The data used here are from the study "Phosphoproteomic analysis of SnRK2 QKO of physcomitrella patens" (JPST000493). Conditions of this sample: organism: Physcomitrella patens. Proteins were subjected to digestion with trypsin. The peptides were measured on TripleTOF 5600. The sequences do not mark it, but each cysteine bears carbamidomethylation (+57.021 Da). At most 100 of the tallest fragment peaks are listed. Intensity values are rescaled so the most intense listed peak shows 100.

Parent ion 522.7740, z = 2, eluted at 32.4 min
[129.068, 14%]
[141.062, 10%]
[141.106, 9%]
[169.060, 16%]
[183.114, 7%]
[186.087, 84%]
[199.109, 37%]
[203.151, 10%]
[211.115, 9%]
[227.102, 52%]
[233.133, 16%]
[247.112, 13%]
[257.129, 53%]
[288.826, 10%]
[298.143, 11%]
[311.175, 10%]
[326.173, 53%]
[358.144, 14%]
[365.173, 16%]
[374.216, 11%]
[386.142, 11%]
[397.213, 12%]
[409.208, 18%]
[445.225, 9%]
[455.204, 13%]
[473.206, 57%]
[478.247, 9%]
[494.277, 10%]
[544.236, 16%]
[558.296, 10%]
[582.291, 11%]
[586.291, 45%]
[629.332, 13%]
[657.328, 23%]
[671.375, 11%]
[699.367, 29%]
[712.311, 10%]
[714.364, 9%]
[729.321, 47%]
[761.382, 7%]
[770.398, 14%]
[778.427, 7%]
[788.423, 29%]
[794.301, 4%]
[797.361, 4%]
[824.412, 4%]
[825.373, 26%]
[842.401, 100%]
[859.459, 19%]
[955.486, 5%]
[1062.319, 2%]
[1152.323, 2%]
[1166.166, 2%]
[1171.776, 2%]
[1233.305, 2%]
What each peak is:
y(7)+	788.42
y(8)+	859.46
b(2)+	186.09
b(3)+	257.13
b(6)+	582.29
b(7)+	729.32
b(8)+	842.40
b(9)+	955.49
y(7)-H2O+	770.40
b(2)-NH3+	169.06
b(7)-NH3+	712.31
b(8)-H2O+	824.41
b(8)-NH3+	825.37
int. PEVM[Oxidation]	473.21
int. PEVM[Oxidation]I	586.29
Match: GQAPEVM[Oxidation]IIA (0.99)
Elemental formula: C45H77N11O15S
Mass error: +1.3 ppm
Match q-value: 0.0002
Observed mass: 1043.533 Da
Cleavage: one end was not made by the enzyme